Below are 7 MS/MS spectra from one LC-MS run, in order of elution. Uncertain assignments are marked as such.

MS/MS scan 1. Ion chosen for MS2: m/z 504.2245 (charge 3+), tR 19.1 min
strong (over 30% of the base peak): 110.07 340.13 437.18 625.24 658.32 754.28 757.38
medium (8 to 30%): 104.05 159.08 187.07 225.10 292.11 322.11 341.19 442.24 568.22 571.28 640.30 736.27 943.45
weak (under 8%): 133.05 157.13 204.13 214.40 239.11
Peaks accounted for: imm(M) at 104.05; imm(H) at 110.07; internal GE-CO at 159.08; internal GE at 187.07; y2 at 204.13; b2 at 225.10; internal TH at 239.11; b3-H2O at 322.11; b3 at 340.13; y3 at 341.19; b4 at 437.18; y4 at 442.24; b5 at 568.22; y5 at 571.28; b6 at 625.24; y6-H2O at 640.30; y6 at 658.32; b7-H2O at 736.27; b7 at 754.28; y7 at 757.38; y9 at 943.45
Interpretation: HSDPMGEVSETHGK
Confidence: very high
Theoretical neutral mass: 1509.6518 Da | Explained intensity: 95% | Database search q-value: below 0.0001 | Observed mass: 1509.652 Da

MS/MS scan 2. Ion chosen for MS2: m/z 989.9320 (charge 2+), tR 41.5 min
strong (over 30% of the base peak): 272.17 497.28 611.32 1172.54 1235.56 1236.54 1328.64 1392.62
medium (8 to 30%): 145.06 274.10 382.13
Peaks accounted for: a2 at 145.06; y2 at 272.17; internal SGE at 274.10; y4 at 497.28; y5 at 611.32; y10 at 1235.56
Interpretation: GDSGEAAGVEM(ox)ANYNPQPR
Confidence: low
Observed mass: 1977.849 Da

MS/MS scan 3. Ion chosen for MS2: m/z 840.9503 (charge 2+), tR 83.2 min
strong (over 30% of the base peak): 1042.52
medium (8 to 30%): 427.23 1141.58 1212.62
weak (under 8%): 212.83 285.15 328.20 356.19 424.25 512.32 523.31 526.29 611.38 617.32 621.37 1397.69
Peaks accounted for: internal GIGG at 285.15; y5 at 617.32; b8-H2O at 621.37; y10 at 1042.52; y11 at 1141.58; y12 at 1212.62; y15 at 1397.69
Interpretation: LGIGGAAVPAAADELAER
Confidence: high
Theoretical neutral mass: 1679.8842 Da | Explained intensity: 77% | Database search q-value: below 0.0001 | Observed mass: 1679.886 Da

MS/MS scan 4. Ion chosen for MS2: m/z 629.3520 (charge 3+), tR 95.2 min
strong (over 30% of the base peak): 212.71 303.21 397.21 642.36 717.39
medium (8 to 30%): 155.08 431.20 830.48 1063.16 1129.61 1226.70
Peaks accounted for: internal PG at 155.08; y2 at 303.21; internal PGLE at 397.21; b4-NH3 at 431.20; b6-H2O at 642.36; y6 at 717.39; y7 at 830.48; y10 at 1129.61; y11 at 1226.70
Interpretation: QTAFLVPGLEIEVADKR
Confidence: high
Theoretical neutral mass: 1885.0309 Da | Explained intensity: 79% | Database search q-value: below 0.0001 | Observed mass: 1885.034 Da

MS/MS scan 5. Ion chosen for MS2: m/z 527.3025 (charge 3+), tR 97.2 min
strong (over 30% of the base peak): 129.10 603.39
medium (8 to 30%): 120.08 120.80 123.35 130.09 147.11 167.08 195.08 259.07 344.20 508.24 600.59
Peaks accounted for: imm(F) at 120.08; y1-H2O at 129.10; y1-NH3 at 130.09; y1 at 147.11; b2-NH3 at 259.07; internal PFV at 344.20; y5 at 603.39
Interpretation: QM(ox)ALELFKPFVIK
Confidence: low
Observed mass: 1578.886 Da

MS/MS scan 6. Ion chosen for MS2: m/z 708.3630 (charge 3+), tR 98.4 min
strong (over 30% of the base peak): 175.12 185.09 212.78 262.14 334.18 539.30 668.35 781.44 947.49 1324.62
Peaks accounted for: y1 at 175.12; y4 at 539.30; y5 at 668.35; y6 at 781.44; b12-H2O at 1324.62
Interpretation: ETADEDLLRDALLENLHR
Confidence: low
Observed mass: 2122.067 Da

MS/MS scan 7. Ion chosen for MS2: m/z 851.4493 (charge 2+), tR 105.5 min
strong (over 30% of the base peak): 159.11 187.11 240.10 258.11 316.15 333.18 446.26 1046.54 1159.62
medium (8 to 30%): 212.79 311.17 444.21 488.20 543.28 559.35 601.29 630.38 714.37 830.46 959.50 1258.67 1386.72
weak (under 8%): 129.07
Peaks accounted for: a2 at 159.11; b2 at 187.11; internal EQ-H2O at 240.10; internal EQ at 258.11; b3 at 316.15; y3 at 333.18; b4 at 444.21; y4 at 446.26; b5 at 543.28; y5 at 559.35; y6 at 630.38; y8 at 830.46; y9 at 959.50; y10 at 1046.54; y11 at 1159.62
Interpretation: SVEQVISEEAAIIGEK
Confidence: very high
Theoretical neutral mass: 1700.8832 Da | Explained intensity: 84% | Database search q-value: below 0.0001 | Observed mass: 1700.884 Da

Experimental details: The sample material stems from Microbacterium sp. The sample: strain: Viu2A. Enzyme: trypsin. Acquired on Q Exactive HF.